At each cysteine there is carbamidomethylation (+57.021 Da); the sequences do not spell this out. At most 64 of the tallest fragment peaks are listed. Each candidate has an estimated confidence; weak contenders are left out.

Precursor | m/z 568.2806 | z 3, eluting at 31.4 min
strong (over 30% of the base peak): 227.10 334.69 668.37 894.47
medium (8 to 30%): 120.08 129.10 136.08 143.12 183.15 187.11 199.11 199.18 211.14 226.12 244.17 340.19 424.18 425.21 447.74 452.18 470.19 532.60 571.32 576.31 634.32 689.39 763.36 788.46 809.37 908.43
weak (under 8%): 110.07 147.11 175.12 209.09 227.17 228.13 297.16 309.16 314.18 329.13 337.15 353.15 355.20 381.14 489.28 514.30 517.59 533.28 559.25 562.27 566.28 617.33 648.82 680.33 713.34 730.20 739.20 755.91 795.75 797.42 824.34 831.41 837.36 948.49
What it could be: {"[Formyl]-EGSPAPLEPEPGAAQPK": "75%"}
What each peak is: 129.10 [y1-H2O], 147.11 [y1], 183.15 [internal PL-CO], 199.11 [internal EP-CO], 209.09 [internal EP-H2O], 211.14 [internal PL], 226.12 [internal QP], 227.10 [internal EP], 244.17 [y2], 297.16 [internal AQP], 334.69 [y7²⁺], 340.19 [internal PLE], 355.20 [y3-NH3], 381.14 [b4-H2O], 425.21 [internal PGAAQ], 447.74 [y9²⁺], 452.18 [b5-H2O], 470.19 [b5], 514.30 [y5], 562.27 [p-H2O³⁺], 566.28 [internal PLEPE], 571.32 [y6], 617.33 [y12²⁺], 668.37 [y7], 680.33 [b7], 797.42 [y8], 809.37 [b8], 894.47 [y9]

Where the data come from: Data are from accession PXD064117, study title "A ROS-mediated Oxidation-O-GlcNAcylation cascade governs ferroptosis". The sample was prepared from Homo sapiens. Peptides were generated by digestion with trypsin. Spectra were recorded on Orbitrap Fusion Lumos using HCD fragmentation.